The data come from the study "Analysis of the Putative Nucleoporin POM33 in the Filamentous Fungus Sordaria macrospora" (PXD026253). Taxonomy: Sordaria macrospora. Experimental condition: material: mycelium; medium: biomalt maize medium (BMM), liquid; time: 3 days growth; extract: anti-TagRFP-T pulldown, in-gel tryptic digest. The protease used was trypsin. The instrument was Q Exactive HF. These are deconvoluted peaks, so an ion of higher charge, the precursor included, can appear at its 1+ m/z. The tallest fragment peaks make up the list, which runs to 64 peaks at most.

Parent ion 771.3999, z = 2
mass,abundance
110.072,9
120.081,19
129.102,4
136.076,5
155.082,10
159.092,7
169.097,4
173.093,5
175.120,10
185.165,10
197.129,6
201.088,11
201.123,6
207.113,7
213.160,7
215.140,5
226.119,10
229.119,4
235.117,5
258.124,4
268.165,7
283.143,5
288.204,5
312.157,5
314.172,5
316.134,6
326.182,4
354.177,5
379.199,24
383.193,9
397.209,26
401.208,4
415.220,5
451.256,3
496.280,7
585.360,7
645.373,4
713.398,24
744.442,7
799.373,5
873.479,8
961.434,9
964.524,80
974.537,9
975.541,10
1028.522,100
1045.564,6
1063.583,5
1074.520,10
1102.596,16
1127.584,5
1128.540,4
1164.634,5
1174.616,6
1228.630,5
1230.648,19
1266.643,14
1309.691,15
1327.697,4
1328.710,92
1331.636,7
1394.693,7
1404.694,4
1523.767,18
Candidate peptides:
  EALTVPAM(+15.99)PGAAELR [99%]
Mods: oxidation on M8; Elemental formula: C66H112N18O22S; Mass error: -4.3 ppm; Backbone bonds with an ion: 7 of 14; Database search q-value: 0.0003; Protein match: Uncharacterized protein (SMACR_05372, A0A8S8ZPP8); Residues whose order the peaks leave open: E1-A2, P6-M8, P9-E13
Interpreted peaks: y10 at 1028.522, y10-CH4SO at 964.524, b4-H2O at 397.209, y7 at 713.398, b2 at 201.088, internal-PGA at 226.119, y1 at 175.120, b5-H2O at 496.280, internal-VPA at 268.165, internal-PAM(+15.99) at 316.134, y2 at 288.204, y11 at 1127.584, a2 at 173.093, b3 at 314.172, b4 at 415.220, y12-CH4SO at 1164.634, y12 at 1228.630